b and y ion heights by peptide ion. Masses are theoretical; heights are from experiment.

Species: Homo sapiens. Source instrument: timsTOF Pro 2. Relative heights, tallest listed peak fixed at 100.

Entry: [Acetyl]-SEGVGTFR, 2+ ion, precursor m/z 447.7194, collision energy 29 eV
316.114 ... 51 <b3+>, 322.187 ... 19 <y2+>, 415.182 ... 29 <b4+>, 423.235 ... 40 <y3+>, 480.257 ... 100 <y4+>, 579.325 ... 26 <y5+>
636.346 ... 74 <y6+>, 765.389 ... 45 <y7+>

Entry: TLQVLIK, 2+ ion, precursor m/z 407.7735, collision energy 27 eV
260.197 ... 55 <y2+>, 343.198 ... 45 <b3+>, 373.281 ... 54 <y3+>, 442.266 ... 37 <b4+>, 472.349 ... 19 <y4+>, 555.350 ... 29 <b5+>
600.408 ... 43 <y5+>, 713.492 ... 100 <y6+>

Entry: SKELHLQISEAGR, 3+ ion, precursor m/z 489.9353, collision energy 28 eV
303.178 ... 48 <y3+>, 345.177 ... 55 <b3+>, 418.735 ... 10 <b7++>, 432.220 ... 32 <y4+>, 475.277 ... 100 <b8++>, 518.793 ... 54 <b9++>
519.252 ... 42 <y5+>, 562.315 ... 44 <y10++>, 595.320 ... 39 <b5+>, 618.833 ... 62 <b11++>, 626.836 ... 48 <y11++>, 632.336 ... 71 <y6+>
690.883 ... 35 <y12++>, 708.404 ... 33 <b6+>, 760.395 ... 54 <y7+>, 836.462 ... 48 <b7+>, 873.479 ... 22 <y8+>, 949.547 ... 24 <b8+>

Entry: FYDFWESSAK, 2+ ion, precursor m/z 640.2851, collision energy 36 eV
311.139 ... 82 <b2+>, 392.214 ... 88 <y4+>, 426.166 ... 100 <b3+>, 521.257 ... 60 <y5+>, 573.234 ... 38 <b4+>, 707.336 ... 79 <y6+>
759.314 ... 13 <b5+>, 854.404 ... 61 <y7+>, 969.431 ... 98 <y8+>, 1132.495 ... 50 <y9+>

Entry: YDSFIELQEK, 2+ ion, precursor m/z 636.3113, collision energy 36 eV
279.098 ... 55 <b2+>, 517.298 ... 59 <y4+>, 646.341 ... 20 <y5+>, 759.425 ... 100 <y6+>, 906.493 ... 50 <y7+>, 993.525 ... 81 <y8+>
1108.552 ... 61 <y9+>

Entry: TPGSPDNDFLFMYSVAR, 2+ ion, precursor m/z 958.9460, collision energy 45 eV
343.161 ... 88 <b4+>, 432.257 ... 83 <y4+>, 555.241 ... 74 <b6+>, 595.320 ... 73 <y5+>, 784.311 ... 86 <b8+>, 873.429 ... 80 <y7+>
986.513 ... 100 <y8+>, 1133.581 ... 54 <y9+>, 1574.731 ... 50 <y13+>

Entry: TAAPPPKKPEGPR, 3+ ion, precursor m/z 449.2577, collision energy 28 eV
244.129 ... 89 <b3+>, 454.769 ... 81 <y8++>, 503.296 ... 85 <y9++>, 551.822 ... 100 <y10++>, 555.289 ... 52 <y5+>, 587.341 ... 63 <y11++>
622.859 ... 69 <y12++>, 683.383 ... 48 <y6+>, 811.478 ... 84 <y7+>, 908.531 ... 58 <y8+>, 1005.584 ... 48 <y9+>